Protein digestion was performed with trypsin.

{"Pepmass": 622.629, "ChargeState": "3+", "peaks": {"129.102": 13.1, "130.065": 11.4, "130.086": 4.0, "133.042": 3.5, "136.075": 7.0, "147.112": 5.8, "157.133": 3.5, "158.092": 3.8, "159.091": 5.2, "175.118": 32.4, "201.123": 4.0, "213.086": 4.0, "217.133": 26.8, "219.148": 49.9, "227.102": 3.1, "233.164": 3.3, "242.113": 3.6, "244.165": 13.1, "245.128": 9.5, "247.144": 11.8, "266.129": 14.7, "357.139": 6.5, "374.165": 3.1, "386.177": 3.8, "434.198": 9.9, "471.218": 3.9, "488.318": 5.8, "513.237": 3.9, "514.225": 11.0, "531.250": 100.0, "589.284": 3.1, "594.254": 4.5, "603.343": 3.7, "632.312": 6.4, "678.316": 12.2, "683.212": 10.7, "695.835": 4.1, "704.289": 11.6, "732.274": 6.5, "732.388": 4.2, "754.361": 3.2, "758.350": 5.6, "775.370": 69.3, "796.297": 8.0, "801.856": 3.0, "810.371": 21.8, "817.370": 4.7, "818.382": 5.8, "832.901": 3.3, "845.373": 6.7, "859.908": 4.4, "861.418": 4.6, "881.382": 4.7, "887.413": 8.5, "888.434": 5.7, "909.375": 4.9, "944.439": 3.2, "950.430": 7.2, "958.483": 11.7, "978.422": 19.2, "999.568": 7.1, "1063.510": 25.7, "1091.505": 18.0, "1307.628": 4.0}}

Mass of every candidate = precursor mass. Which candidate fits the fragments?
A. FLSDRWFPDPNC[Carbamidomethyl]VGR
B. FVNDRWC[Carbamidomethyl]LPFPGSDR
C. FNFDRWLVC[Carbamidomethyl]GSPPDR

Result: B, FVNDRWC[Carbamidomethyl]LPFPGSDR.

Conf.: 0.99
Assigned peaks:
| m/z | ion |
|---|---|
| 133.042 | Imm-C(cam) |
| 158.092 | y1-NH3 |
| 159.091 | Imm-W |
| 175.118 | y1 |
| 217.133 | PF-CO internal |
| 219.148 | a2 |
| 242.113 | PGS internal |
| 245.128 | PF internal |
| 247.144 | b2 |
| 266.129 | y5 2+ |
| 357.139 | PGSD internal |
| 386.177 | NDR internal |
| 434.198 | y4 |
| 513.237 | y5-H2O |
| 514.225 | y5-NH3 |
| 531.250 | y5 |
| 632.312 | b5 |
| 678.316 | y6 |
| 695.835 | y11 2+ |
| 758.350 | y7-NH3 |
| 775.370 | y7 |
| 801.856 | y13-NH3 2+ |
| 810.371 | y13 2+ |
| 859.908 | y14 2+ |
| 950.430 | a7 |
| 978.422 | b7 |
| 1063.510 | a8 |
| 1091.505 | b8 |